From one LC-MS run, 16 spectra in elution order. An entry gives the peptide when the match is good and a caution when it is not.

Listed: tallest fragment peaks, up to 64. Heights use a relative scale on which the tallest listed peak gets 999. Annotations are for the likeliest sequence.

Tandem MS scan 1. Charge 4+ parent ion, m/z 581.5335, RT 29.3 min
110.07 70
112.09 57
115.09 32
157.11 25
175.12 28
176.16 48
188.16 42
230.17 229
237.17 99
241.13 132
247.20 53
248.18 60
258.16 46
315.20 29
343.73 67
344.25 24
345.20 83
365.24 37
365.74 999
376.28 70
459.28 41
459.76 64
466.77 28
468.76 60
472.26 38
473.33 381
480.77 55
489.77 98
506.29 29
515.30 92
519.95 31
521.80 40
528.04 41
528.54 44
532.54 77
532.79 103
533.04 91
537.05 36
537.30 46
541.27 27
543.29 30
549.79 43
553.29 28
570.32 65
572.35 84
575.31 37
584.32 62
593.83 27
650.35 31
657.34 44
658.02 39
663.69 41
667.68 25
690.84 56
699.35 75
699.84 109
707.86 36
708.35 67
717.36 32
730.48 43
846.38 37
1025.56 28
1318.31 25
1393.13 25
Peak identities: no assignments
Peptide call: unknown
Measured neutral mass: 2322.105 Da

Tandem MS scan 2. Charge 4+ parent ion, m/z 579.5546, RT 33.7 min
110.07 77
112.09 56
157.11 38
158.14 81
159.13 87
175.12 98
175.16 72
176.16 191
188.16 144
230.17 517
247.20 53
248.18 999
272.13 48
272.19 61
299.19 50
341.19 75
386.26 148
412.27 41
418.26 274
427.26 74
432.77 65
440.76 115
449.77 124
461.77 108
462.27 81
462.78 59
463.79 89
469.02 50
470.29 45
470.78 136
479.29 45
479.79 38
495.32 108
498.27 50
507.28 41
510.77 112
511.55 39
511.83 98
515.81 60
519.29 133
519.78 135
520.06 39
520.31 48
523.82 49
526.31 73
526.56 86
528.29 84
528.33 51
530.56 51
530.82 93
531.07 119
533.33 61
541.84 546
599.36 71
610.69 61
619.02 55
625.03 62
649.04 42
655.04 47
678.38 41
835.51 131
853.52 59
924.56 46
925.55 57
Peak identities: no assignments
Peptide call: no peptide assigned
Measured neutral mass: 2314.189 Da

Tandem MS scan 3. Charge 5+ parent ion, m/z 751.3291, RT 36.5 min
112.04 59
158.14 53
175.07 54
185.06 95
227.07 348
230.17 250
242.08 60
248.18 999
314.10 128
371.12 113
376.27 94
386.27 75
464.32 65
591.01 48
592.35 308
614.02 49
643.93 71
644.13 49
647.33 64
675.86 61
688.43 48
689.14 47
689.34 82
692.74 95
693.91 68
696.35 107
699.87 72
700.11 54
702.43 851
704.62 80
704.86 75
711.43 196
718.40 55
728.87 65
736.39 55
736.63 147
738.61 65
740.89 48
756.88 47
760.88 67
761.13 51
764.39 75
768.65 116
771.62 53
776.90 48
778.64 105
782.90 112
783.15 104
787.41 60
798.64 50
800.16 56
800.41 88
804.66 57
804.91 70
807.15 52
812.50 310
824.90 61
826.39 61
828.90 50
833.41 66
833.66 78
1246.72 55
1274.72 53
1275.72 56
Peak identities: no assignments
Peptide call: no reliable match
Measured neutral mass: 3751.609 Da

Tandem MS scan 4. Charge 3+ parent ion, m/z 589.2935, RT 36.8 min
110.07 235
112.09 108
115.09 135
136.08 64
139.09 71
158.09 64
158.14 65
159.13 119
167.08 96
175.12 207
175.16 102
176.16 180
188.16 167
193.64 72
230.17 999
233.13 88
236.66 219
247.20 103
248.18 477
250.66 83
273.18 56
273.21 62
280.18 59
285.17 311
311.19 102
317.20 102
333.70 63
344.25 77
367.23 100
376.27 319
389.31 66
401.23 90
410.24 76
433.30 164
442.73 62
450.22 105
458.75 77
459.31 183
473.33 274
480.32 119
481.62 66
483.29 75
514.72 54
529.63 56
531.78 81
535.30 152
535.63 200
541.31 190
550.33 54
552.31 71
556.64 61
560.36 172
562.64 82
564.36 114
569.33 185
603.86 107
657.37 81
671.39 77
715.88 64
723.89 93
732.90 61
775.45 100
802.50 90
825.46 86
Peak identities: no assignments
Peptide call: no peptide assigned
Measured neutral mass: 1764.859 Da

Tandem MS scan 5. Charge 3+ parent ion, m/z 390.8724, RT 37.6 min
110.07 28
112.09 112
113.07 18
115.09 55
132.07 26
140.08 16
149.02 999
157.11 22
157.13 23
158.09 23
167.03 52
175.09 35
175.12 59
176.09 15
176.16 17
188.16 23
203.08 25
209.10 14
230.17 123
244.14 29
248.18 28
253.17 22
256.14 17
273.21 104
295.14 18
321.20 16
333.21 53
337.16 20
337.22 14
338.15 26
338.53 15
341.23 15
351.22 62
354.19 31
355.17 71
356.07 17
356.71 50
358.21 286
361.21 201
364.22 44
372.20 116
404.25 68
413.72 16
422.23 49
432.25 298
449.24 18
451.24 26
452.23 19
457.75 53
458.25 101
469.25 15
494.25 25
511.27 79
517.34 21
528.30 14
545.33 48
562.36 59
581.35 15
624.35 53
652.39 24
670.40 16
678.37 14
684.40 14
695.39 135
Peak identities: y1 +R = 175.12; b1 +(+229.16)-M = 361.21; b2 +A = 432.25; b3 +L = 545.33; b4++ +R = 351.22; y1-H2O = 157.11; y1-NH3 = 158.09; y2-H3PO4 = 244.14; y3-H3PO4 = 372.20; y4-H3PO4 = 528.30; y5-H3PO4++ = 321.20; y6-H3PO4++ = 356.71; b4-NH3 = 684.40; a1 = 333.21; a2 = 404.25; a3 = 517.34; precursor-H3PO4+++ = 358.21; internal ALR = 341.23; imm. R-NH3 = 112.09; whole tag = 230.17
Peptide call: (+229.16)-MALRQS(+79.97)R
Assignment confidence: good
Elemental formula: C42[13C]4H85N15[15N]O15PS | Monoisotopic mass: 1169.5943 Da | Measured neutral mass: 1169.595 Da | Stretches of unproven order: Q5-S6

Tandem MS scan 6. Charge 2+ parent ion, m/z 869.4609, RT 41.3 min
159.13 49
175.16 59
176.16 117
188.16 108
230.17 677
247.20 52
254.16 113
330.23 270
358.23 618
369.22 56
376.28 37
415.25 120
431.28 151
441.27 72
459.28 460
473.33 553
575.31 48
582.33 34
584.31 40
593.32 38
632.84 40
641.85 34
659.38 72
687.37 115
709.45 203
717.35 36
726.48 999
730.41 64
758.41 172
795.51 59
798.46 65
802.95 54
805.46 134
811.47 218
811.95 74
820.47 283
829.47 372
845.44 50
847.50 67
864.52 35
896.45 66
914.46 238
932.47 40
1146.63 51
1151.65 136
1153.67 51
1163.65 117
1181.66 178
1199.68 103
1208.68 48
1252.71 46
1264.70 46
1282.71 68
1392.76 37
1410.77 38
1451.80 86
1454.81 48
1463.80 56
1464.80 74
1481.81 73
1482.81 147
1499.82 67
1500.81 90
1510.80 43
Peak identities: y1 +K(+229.16) = 376.28; y2 +P = 473.33; y4 +PR = 726.48; b1 +(+229.16)-Q = 358.23; b2 +T = 459.28; b4 +PM = 687.37; b5 +A = 758.41; b6 +S = 845.44; y4-NH3 = 709.45; y5-H3PO4 = 795.51; y9-H3PO4 = 1181.66; y10-H3PO4 = 1282.71; y10-H3PO4++ = 641.85; b2-H2O = 441.27; b7-H3PO4 = 914.46; b9-H3PO4++ = 584.31; b10-H3PO4++ = 632.84; a1 = 330.23; a2 = 431.28; a4 = 659.38; a5 = 730.41; precursor-H3PO4++ = 820.47; internal PR = 254.16; whole tag = 230.17
Peptide call: (+229.16)-QTPMASS(+79.97)PRPK(+229.16)
Assignment confidence: firm
Elemental formula: C66[13C]8H127N18[15N]2O23PS | Monoisotopic mass: 1736.9050 Da | Measured neutral mass: 1736.907 Da | Stretches of unproven order: P3-M4, P8-R9

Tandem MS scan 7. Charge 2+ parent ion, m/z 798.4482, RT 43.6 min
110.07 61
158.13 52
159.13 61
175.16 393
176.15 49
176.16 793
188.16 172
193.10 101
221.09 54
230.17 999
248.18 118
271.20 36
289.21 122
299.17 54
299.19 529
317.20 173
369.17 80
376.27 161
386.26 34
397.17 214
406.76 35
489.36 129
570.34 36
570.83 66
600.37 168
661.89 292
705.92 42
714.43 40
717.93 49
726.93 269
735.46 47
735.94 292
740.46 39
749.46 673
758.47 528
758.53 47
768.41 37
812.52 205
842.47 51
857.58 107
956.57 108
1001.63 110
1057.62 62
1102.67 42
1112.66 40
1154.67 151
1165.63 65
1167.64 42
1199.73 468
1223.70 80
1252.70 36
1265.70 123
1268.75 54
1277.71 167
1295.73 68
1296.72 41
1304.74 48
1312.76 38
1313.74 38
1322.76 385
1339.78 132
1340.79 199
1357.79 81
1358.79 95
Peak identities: y1 +K(+229.16) = 376.27; y3 +HS = 600.37; y5 +QN = 842.47; y6 +K(+229.16) = 1199.73; b1 +(+229.16)-S(+79.97) = 397.17; a1 = 369.17; precursor-H3PO4++ = 749.46; imm. H = 110.07; whole tag = 230.17
Peptide call: (+229.16)-S(+79.97)K(+229.16)QNHSK(+229.16)
Assignment confidence: tentative
Measured neutral mass: 1594.882 Da

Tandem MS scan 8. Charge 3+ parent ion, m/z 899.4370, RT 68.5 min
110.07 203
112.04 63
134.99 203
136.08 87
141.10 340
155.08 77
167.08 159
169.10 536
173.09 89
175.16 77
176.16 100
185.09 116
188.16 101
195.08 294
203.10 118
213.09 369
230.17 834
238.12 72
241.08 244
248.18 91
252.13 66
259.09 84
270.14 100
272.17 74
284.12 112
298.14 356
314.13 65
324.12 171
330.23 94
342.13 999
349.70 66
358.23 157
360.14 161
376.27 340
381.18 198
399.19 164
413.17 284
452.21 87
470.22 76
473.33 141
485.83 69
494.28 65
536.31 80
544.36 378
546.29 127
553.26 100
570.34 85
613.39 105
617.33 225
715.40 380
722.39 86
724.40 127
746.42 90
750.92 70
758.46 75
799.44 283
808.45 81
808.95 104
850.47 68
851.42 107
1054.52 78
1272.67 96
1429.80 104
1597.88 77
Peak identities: no assignments
Peptide call: none found
Measured neutral mass: 2695.289 Da

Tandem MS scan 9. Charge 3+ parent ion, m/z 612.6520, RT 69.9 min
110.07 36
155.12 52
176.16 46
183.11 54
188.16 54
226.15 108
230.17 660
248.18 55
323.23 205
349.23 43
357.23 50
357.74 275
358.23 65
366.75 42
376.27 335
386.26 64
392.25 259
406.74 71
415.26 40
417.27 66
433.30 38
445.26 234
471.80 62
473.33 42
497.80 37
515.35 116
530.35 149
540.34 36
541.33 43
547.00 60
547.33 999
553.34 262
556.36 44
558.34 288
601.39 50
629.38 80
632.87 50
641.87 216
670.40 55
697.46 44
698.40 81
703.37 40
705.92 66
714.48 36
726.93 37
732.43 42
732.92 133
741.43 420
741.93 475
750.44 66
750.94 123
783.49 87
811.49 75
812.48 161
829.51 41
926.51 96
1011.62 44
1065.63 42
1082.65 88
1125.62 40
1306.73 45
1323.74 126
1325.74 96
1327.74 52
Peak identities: no assignments
Peptide call: no reliable match
Measured neutral mass: 1834.934 Da

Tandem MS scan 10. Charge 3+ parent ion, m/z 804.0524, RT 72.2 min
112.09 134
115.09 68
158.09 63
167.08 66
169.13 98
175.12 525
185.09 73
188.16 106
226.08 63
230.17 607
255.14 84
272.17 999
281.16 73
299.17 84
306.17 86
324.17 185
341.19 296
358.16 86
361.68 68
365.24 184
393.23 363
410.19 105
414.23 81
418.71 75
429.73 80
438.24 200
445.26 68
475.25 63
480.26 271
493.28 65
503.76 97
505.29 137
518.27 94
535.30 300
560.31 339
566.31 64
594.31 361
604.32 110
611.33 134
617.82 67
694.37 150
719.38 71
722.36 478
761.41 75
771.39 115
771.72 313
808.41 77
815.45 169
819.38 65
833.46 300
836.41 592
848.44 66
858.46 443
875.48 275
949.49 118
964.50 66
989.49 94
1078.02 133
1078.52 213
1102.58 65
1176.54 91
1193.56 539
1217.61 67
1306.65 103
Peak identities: y1 +R = 175.12; y2 +P = 272.17; b1 +(+229.16)-Y = 393.23; b2 +S = 480.26; b3 +N = 594.31; b4 +Q = 722.36; b5 +N = 836.41; b6 +L = 949.49; b8 +ED = 1193.56; b9 +L = 1306.65; y1-NH3 = 158.09; y2-NH3 = 255.14; y3-H3PO4 = 341.19; y4-H3PO4 = 438.24; y5-H3PO4 = 535.30; y8-H3PO4 = 875.48; y9-H3PO4++ = 503.76; y10-H3PO4++ = 560.31; y11-H3PO4++ = 617.82; b5-NH3 = 819.38; b8-NH3 = 1176.54; a1 = 365.24; a3 = 566.31; a4 = 694.37; a5 = 808.41; precursor-H3PO4+++ = 771.39; internal PS-H2O = 167.08; internal PS = 185.09; internal LED = 358.16; imm. R-NH3 = 112.09; whole tag = 230.17
Peptide call: (+229.16)-YSNQNLEDLMPSRPPS(+79.97)PR
Assignment confidence: firm
Elemental formula: C97[13C]4H162N28[15N]O35PS | Monoisotopic mass: 2409.1351 Da | Measured neutral mass: 2409.135 Da | Stretches of unproven order: E7-D8, M10-S16

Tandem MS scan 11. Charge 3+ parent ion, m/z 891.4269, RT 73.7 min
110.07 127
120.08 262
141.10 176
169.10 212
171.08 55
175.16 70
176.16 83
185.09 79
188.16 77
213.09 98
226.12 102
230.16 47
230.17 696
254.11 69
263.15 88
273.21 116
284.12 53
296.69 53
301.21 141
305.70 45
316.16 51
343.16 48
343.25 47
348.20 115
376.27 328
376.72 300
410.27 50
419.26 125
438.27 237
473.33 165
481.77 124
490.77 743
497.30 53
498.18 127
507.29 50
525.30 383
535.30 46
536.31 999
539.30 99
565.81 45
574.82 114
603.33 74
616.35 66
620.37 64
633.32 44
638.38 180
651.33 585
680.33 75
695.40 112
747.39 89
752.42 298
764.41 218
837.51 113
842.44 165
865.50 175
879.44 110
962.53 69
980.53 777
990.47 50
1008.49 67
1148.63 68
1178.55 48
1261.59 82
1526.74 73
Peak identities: no assignments
Peptide call: not identified
Measured neutral mass: 2671.259 Da

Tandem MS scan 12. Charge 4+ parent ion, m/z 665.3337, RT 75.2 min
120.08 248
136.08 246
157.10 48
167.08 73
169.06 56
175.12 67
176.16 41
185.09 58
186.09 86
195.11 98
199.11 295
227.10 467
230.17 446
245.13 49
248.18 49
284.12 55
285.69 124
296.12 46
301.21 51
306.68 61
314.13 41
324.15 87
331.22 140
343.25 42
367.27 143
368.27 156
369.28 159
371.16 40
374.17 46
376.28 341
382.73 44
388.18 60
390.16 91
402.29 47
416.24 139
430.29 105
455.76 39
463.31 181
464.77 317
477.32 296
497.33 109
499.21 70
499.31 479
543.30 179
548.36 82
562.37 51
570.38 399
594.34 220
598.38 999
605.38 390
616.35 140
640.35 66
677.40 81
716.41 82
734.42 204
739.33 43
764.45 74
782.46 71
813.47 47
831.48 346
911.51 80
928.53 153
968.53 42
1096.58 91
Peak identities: y1 +K(+229.16) = 376.28; y2 +T = 477.32; y3 +A = 548.36; y4 +G = 605.38; y5 +E = 734.42; y6 +P = 831.48; y6++ = 416.24; y7 +P = 928.53; y7++ = 464.77; b1 +(+229.16)-T = 331.22; b2 +V = 430.29; y5-H2O = 716.41; y6-H2O = 813.47; y7-H2O++ = 455.76; b3-H3PO4 = 499.31; b4-H3PO4 = 598.38; b6-H3PO4 = 782.46; b7-H3PO4 = 911.51; b8-H3PO4 = 968.53; b9-H3PO4 = 1096.58; a2 = 402.29; internal PS-CO = 157.10; internal PS-H2O = 167.08; internal PS = 185.09; internal GQ = 186.09; internal PP = 195.11; internal PE-CO = 199.11; internal PE = 227.10; internal FP = 245.13; internal PEG = 284.12; internal PSE-H2O = 296.12; internal PSE = 314.13; internal PPE = 324.15; internal PSEG = 371.16; internal FPE = 374.17; internal PEY = 390.16; internal PSEGQ = 499.21; imm. F = 120.08; imm. Y = 136.08; whole tag = 230.17
Peptide call: (+229.16)-TVS(+79.97)VPSEGQFPEYPPEGATK(+229.16)
Assignment confidence: firm
Elemental formula: C111[13C]8H183N24[15N]2O40P | Monoisotopic mass: 2657.3032 Da | Measured neutral mass: 2657.306 Da | Stretches of unproven order: S3-Y13

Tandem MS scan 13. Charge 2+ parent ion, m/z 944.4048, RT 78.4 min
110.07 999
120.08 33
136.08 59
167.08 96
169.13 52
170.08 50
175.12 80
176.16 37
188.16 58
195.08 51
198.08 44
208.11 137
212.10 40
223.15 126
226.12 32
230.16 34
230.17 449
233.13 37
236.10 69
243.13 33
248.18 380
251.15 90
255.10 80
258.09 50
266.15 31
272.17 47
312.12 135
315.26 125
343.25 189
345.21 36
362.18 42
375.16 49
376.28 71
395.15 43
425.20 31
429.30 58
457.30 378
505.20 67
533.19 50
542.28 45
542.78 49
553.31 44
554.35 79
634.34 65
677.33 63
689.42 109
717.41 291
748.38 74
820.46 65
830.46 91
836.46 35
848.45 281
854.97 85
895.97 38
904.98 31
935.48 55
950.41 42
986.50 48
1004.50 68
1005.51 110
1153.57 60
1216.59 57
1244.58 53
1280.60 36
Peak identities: no assignments
Peptide call: no reliable match
Measured neutral mass: 1886.795 Da

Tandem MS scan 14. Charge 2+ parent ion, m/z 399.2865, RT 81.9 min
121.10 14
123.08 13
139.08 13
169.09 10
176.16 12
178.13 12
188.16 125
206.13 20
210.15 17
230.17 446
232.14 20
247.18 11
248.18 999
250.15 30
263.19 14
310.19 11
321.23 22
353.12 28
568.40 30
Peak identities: no assignments
Peptide call: no peptide assigned
Measured neutral mass: 796.558 Da

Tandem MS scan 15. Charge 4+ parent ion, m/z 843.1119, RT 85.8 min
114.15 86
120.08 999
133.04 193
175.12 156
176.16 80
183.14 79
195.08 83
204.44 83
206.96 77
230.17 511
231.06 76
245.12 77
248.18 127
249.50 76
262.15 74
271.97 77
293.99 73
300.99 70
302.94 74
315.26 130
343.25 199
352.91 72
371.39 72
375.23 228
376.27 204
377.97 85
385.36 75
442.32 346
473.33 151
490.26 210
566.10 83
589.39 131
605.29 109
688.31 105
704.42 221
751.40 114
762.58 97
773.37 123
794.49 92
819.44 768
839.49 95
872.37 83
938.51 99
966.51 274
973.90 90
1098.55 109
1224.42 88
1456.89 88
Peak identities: y1 +R = 175.12; y2 +S = 262.15; y3 +I = 375.23; y4 +D = 490.26; y5 +D = 605.29; b1 +(+229.16)-L = 343.25; b2 +V = 442.32; b3 +F = 589.39; b4 +D = 704.42; b5 +D = 819.44; b6 +F = 966.51; y2-NH3 = 245.12; a1 = 315.26; a6 = 938.51; internal DD = 231.06; imm. F = 120.08; imm. C(cam) = 133.04; whole tag = 230.17
Peptide call: (+229.16)-LVFDDFC(+57.02)DSSNVS(+79.97)NK(+229.16)DS(+79.97)SEDDISR
Assignment confidence: speculative
Runners-up: (+229.16)-LVFDDFC(+57.02)DSSNVSNK(+229.16)DS(+79.97)S(+79.97)EDDISR (speculative); (+229.16)-LVFDDFC(+57.02)DS(+79.97)SNVSNK(+229.16)DS(+79.97)SEDDISR (speculative); (+229.16)-LVFDDFC(+57.02)DSS(+79.97)NVSNK(+229.16)DS(+79.97)SEDDISR (speculative)
The doubt is over which residue is modified.
Measured neutral mass: 3368.418 Da

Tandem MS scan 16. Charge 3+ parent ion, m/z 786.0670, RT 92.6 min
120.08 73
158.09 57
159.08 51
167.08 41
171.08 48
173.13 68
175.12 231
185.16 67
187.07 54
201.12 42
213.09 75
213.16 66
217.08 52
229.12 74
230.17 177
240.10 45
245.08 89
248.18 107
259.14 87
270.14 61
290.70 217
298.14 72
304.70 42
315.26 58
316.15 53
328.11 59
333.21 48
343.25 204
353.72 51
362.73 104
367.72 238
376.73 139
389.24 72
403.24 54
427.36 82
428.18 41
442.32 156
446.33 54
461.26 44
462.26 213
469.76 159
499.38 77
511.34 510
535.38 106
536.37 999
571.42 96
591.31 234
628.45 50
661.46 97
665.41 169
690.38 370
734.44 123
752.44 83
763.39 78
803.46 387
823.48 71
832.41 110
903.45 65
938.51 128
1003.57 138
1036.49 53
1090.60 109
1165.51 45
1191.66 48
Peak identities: no assignments
Peptide call: unknown
Measured neutral mass: 2355.179 Da

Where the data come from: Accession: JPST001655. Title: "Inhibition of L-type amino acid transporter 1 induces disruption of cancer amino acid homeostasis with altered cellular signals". In terms of species, the sample is from Homo sapiens. Phosphoproteomics of three human biliary tract cancer cell lines treated briefly with the LAT1 inhibitor JPH203 versus untreated controls. Cells were treated for 15 or 30 minutes to find immediate phosphorylation signaling changes. Recorded for this sample: material: biliary tract cancer cells; strain: KKU-213; time: 30 min; extract: Fe(III)-IMAC phosphopeptide enrichment. The peptides result from digestion with trypsin. Source instrument: Q Exactive.